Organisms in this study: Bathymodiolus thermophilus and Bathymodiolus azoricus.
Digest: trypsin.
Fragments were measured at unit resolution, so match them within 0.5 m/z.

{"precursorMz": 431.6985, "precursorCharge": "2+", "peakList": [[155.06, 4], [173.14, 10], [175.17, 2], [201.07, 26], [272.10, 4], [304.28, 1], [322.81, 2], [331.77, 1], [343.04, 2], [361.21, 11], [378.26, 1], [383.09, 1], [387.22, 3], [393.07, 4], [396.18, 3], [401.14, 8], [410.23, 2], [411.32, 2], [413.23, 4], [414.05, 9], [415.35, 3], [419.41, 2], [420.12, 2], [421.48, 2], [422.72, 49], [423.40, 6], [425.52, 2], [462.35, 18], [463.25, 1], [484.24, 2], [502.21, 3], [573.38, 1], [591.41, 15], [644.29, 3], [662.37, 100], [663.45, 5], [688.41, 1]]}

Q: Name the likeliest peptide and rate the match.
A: AEAETGER
Reliability: 0.99

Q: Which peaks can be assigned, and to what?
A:
173.14 a2+
175.17 y1+
201.07 b2+
272.10 b3+
361.21 y3+
387.22 y7-H2O++
396.18 y7++
401.14 b4+
422.72 parent-H2O++
462.35 y4+
463.25 y4+ iso1
484.24 b5-H2O+
502.21 b5+
591.41 y5+
644.29 y6-H2O+
662.37 y6+
663.45 y6+ iso1

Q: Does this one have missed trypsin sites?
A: None present.

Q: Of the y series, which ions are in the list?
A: y1, y3, y4, y5, y6 and y7.

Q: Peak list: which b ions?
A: b2, b3, b4 and b5.

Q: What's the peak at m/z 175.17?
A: Peak at m/z 175.17, assigned y1+: the last residue (R), charge 1+.